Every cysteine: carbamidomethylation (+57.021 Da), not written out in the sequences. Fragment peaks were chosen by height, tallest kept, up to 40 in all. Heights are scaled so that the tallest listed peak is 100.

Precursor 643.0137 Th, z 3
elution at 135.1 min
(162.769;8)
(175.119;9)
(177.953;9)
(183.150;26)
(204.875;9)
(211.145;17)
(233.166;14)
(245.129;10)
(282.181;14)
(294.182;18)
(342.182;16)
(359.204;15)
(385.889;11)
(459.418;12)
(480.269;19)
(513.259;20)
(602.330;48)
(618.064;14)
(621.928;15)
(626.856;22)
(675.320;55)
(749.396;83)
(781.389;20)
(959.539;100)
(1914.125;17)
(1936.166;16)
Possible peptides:
  MDPALFPPVPLFSGVPSR - 90%
Modified residues: none; Elemental formula: C91H139N21O23S; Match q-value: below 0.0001; Protein match: Mannosyl-oligosaccharide glucosidase (Mogs, Q80UM7)
Peak annotations: {"175.119": "y1", "183.150": "internal-PL-CO", "211.145": "internal-PL", "245.129": "internal-FP", "282.181": "internal-PAL", "294.182": "internal-PPV", "342.182": "y3-NH3", "359.204": "y3", "480.269": "y9^2", "602.330": "y6", "626.856": "y12^2", "675.320": "b6", "749.396": "y7", "959.539": "y9"}

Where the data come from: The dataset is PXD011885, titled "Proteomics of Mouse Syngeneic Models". The sample material stems from Mus musculus. Conditions of this sample: strain: EL4; tumor type: T cell lymphoma; extract: membrane-enriched fraction. Enzymatic digestion was performed using trypsin. Acquisition: HCD on Q Exactive.